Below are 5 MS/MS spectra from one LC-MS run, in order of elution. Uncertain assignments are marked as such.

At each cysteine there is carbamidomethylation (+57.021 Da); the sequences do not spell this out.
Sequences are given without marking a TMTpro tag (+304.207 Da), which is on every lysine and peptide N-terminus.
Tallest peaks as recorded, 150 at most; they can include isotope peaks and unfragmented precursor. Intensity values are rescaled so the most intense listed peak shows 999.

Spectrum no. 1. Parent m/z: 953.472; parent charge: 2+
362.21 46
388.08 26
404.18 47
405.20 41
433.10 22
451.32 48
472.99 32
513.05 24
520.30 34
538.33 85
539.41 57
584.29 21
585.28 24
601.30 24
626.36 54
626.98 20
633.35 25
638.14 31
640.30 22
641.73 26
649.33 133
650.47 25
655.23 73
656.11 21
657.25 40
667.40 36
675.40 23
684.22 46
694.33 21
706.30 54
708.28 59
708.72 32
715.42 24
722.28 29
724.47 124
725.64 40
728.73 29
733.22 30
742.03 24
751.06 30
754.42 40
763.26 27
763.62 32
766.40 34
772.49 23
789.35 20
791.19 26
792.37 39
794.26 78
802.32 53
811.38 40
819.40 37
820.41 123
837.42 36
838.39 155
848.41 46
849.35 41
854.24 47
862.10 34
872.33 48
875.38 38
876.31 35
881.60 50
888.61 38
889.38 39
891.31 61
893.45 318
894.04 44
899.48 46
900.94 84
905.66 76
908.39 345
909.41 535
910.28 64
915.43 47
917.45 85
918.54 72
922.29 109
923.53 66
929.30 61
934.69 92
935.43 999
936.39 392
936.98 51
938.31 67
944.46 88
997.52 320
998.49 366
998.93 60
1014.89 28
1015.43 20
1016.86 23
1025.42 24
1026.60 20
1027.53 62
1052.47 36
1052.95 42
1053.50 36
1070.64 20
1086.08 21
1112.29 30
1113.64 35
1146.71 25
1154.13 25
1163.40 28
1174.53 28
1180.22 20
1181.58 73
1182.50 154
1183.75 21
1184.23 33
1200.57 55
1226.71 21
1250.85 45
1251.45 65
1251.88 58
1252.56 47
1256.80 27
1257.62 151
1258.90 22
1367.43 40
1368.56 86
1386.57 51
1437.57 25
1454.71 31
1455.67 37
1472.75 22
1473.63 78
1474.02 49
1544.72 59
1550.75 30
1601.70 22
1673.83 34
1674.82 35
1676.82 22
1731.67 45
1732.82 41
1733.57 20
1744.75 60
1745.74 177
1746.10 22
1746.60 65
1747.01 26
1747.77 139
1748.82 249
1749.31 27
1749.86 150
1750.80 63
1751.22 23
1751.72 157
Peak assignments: 362.21 [b1], 451.32 [y1], 538.33 [y2], 649.33 [b4], 650.47 [b4+i], 667.40 [y3], 724.47 [y4], 725.64 [y4+i], 908.39 [b7], 997.52 [y7], 1052.47 [b9], 1182.50 [y9-17], 1368.56 [y11-17], 1455.67 [y12-17]
Peptide matches:
#1 GASEGSDGSEGESK as its M+1 isotope (near certain, 99%)
Modifications: only the fixed ones
Chemical formula: C64[13C]14H127N17[15N]4O33
Calculated mass: 1903.9256 Da
Share of listed intensity explained: 15%
Bond coverage: 8 of 13
Neutral mass: 1904.929 Da (M+1 peak)

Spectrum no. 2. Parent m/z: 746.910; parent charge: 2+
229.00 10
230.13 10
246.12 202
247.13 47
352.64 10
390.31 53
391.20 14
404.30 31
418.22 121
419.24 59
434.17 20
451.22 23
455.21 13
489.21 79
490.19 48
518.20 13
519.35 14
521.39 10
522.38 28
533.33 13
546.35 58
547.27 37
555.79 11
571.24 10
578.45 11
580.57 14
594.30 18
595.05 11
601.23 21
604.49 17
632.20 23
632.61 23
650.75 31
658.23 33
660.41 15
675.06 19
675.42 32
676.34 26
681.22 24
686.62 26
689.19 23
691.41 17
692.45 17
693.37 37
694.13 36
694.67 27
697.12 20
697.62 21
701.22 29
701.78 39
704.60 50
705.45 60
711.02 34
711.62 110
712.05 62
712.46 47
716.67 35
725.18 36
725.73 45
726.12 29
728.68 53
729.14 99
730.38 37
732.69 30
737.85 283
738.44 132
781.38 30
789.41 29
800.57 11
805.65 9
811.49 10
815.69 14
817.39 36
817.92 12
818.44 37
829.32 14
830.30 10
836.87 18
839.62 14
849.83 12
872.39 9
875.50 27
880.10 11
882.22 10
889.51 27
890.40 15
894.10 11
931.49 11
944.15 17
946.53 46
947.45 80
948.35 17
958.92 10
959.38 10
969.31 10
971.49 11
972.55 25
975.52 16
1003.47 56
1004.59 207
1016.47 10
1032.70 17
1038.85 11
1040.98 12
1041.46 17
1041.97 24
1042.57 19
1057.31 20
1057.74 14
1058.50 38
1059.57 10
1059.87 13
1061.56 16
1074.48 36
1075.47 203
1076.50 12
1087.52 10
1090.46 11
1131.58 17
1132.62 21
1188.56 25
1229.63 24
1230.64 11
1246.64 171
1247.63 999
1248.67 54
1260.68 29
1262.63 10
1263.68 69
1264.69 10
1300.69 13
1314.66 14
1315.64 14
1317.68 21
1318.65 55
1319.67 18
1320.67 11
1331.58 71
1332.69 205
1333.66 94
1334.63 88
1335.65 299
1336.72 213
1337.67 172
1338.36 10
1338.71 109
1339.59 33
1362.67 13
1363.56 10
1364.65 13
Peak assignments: 246.12 [y2], 390.31 [a1], 418.22 [b1], 489.21 [y5], 546.35 [b2], 601.23 [y6-17], 658.23 [y7-17], 675.42 [y7], 789.41 [a5], 817.39 [b5], 889.51 [y9], 890.40 [y9+i], 946.53 [y10], 1003.47 [b7], 1074.48 [y11], 1229.63 [b10-17], 1230.64 [b10-17+i], 1246.64 [b10], 1317.68 [b11]
Peptide matches:
#1 LQGTLGEGADAR as its M+1 isotope (very likely, 95%)
#2 LQ(+0.98)GTLGEGADAR (long shot, 5%)
Modifications: only the fixed ones
Chemical formula: C56[13C]7H107N17[15N]2O22
Calculated mass: 1490.8014 Da
Share of listed intensity explained: 15%
Bond coverage: 7 of 11
Neutral mass: 1491.805 Da (M+1 peak)

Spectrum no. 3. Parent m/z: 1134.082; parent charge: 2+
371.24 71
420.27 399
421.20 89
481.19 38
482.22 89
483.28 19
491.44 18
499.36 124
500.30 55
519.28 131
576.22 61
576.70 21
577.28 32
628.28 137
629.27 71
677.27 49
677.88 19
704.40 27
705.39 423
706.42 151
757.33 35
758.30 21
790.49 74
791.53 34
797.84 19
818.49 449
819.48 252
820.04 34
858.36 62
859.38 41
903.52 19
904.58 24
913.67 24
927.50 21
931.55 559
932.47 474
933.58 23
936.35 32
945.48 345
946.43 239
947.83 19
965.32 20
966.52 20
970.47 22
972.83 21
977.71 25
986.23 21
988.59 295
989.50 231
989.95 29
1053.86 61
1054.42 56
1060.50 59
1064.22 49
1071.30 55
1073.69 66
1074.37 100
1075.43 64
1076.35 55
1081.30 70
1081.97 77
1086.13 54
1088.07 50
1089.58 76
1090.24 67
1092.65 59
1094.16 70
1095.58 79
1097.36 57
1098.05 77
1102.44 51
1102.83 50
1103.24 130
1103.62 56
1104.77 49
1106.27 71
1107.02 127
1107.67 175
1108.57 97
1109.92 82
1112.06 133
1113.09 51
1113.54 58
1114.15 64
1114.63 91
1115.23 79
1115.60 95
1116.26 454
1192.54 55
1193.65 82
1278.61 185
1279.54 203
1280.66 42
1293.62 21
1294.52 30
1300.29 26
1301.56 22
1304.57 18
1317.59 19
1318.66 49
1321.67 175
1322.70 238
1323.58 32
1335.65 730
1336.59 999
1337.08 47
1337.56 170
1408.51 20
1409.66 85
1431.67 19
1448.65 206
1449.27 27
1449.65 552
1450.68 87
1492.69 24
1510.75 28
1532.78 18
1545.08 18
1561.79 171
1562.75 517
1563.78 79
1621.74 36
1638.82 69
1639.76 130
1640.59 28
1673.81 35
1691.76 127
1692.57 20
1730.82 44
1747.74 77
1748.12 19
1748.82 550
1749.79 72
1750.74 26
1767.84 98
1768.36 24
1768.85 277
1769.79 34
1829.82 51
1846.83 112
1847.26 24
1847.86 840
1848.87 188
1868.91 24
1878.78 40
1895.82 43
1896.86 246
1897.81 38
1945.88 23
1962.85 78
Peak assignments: 371.24 [y3], 420.27 [b1], 421.20 [b1+i], 482.22 [y4-17], 483.28 [y4-17+i], 499.36 [y4], 500.30 [y4+i], 519.28 [b2], 628.28 [y5], 629.27 [y5+i], 705.39 [b4], 706.42 [b4+i], 757.33 [y6], 758.30 [y6+i], 790.49 [a5], 818.49 [b5], 819.48 [b5+i], 858.36 [y7], 859.38 [y7+i], 903.52 [a6], 913.67 [b6-18], 927.50 [y8-18], 931.55 [b6], 945.48 [y8], 946.43 [y8+i], 988.59 [b7], 989.50 [b7+i], 1107.67 [a8], 1113.54 [y10-18], 1278.61 [y11], 1317.59 [y12-18], 1318.66 [y12-17], 1321.67 [b10], 1335.65 [y12], 1431.67 [y13-17], 1448.65 [y13], 1561.79 [y14], 1638.82 [b13], 1673.81 [y15-17], 1730.82 [y16-17], 1767.84 [b14], 1846.83 [y17]
Peptide matches:
#1 DVGELLGFGESTEEQPVR as its M+1 isotope (near certain, 99%)
Modifications: only the fixed ones
Chemical formula: C92[13C]7H157N23[15N]2O35
Calculated mass: 2265.1449 Da
Share of listed intensity explained: 38%
Bond coverage: 12 of 17
Neutral mass: 2266.149 Da (M+1 peak)

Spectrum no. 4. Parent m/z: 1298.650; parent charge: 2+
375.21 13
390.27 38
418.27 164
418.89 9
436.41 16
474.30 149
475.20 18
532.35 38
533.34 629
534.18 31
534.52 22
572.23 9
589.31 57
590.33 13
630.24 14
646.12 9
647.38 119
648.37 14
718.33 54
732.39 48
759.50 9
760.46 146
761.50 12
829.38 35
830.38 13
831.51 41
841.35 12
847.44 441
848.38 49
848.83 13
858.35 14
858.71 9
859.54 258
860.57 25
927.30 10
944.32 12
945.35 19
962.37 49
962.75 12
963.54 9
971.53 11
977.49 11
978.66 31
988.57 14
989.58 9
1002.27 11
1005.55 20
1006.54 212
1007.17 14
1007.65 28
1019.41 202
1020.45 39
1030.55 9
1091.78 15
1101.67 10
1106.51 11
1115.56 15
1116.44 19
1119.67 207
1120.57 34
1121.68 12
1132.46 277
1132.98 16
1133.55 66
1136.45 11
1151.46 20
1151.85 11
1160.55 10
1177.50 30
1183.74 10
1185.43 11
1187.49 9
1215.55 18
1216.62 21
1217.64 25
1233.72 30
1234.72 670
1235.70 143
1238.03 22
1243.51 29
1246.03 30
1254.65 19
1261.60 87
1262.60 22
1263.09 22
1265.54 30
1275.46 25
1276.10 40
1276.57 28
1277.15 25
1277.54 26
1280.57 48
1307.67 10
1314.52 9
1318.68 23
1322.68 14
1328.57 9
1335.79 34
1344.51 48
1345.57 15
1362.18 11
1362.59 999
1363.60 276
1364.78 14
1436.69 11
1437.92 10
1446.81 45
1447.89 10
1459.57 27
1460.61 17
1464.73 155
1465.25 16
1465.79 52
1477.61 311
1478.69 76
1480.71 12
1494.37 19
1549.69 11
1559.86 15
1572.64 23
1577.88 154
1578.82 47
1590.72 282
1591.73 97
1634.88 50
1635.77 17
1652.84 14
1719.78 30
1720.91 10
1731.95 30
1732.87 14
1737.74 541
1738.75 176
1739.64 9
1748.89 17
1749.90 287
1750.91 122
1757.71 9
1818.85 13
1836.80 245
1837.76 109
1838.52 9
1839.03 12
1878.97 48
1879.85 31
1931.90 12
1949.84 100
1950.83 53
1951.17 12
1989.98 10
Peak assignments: 390.27 [a1], 418.27 [b1], 474.30 [y4], 475.20 [y4+i], 532.35 [b2], 589.31 [y5], 590.33 [y5+i], 647.38 [b3], 648.37 [b3+i], 718.33 [y6], 732.39 [a4], 760.46 [b4], 761.50 [b4+i], 829.38 [y7-18], 831.51 [a5], 847.44 [y7], 848.38 [y7+i], 859.54 [b5], 860.57 [b5+i], 962.37 [y8], 978.66 [a6], 1006.54 [b6], 1019.41 [y9], 1020.45 [y9+i], 1119.67 [b7], 1120.57 [b7+i], 1132.46 [y10], 1216.62 [b8-18], 1217.64 [b8-17], 1234.72 [b8], 1235.70 [b8+i], 1243.51 [y11-18], 1261.60 [y11], 1262.60 [y11+i], 1318.68 [b9-17], 1335.79 [b9], 1344.51 [y12-18], 1362.59 [y12], 1363.60 [y12+i], 1446.81 [b10-18], 1447.89 [b10-18+i], 1459.57 [y13-18], 1464.73 [b10], 1477.61 [y13], 1478.69 [y13+i], 1572.64 [y14-18], 1577.88 [b11], 1578.82 [b11+i], 1590.72 [y14], 1591.73 [y14+i], 1634.88 [b12], 1635.77 [b12+i], 1719.78 [y15-18], 1720.91 [y15-18+i], 1731.95 [b13-18], 1737.74 [y15], 1738.75 [y15+i], 1749.90 [b13], 1750.91 [b13+i], 1836.80 [y16], 1837.76 [y16+i], 1878.97 [b14], 1879.85 [b14+i], 1949.84 [y17], 1950.83 [y17+i]
Peptide matches:
#1 INN(+0.98)IVFLDTELGDEEDVAER (toss-up, 55%)
#2 IN(+0.98)NIVFLDTELGDEEDVAER (toss-up, 40%)
Neutral mass: 2595.285 Da

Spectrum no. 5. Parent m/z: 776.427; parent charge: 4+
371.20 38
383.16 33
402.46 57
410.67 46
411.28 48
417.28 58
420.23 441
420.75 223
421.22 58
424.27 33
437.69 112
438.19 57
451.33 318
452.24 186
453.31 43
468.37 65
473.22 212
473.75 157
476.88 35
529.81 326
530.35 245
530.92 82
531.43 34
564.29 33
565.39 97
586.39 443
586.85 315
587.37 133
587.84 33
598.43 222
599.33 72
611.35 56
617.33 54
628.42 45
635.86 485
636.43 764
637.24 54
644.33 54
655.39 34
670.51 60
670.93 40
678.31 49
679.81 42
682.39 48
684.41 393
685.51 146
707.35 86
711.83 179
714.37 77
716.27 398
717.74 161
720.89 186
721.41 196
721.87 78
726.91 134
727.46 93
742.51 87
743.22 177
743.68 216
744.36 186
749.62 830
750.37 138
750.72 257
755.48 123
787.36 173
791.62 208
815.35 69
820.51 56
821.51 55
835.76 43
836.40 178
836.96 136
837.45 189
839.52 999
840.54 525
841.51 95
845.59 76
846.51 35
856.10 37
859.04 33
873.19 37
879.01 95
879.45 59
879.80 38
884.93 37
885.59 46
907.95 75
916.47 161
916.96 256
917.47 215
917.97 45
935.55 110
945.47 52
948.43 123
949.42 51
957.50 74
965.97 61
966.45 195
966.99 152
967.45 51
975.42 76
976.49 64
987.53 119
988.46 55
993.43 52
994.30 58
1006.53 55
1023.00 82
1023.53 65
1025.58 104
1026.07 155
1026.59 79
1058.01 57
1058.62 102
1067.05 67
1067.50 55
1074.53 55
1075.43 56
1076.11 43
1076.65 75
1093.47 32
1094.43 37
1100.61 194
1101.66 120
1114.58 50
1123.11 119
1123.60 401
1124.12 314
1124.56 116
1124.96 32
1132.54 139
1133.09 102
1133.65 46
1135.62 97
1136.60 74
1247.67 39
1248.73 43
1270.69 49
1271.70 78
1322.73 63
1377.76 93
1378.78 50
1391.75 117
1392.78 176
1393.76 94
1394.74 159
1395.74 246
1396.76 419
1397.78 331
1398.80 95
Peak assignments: 420.23 [y5^2], 451.33 [y1], 598.43 [y2], 599.33 [y2+i], 716.27 [b12^2], 742.51 [y4], 836.40 [y13^2], 839.52 [y5], 840.54 [y5+i], 916.96 [y14^2], 935.55 [y6-17], 945.47 [b8], 966.45 [y15^2], 1023.00 [y16^2], 1058.62 [b9], 1270.69 [b11], 1271.70 [y22^2]
Peptide matches:
#1 AAIDGAAAILVCTPEYAGTLPGSFK as its M+1 isotope (very likely, 90%)
Modifications: only the fixed ones
Chemical formula: C128[13C]14H227N29[15N]4O41S
Calculated mass: 3100.6764 Da
Share of listed intensity explained: 20%
Bond coverage: 10 of 24
Neutral mass: 3101.679 Da (M+1 peak)

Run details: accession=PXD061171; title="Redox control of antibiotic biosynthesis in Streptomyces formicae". Sample organism: Streptomyces formicae. The sample: material: whole-cell biomass; medium: SFM agar; time: 5 days growth. Digestion enzyme: trypsin. Fragmentation was carried out by CID, with Orbitrap Eclipse as the instrument. Low-resolution MS/MS; allow 0.5 m/z on fragment masses.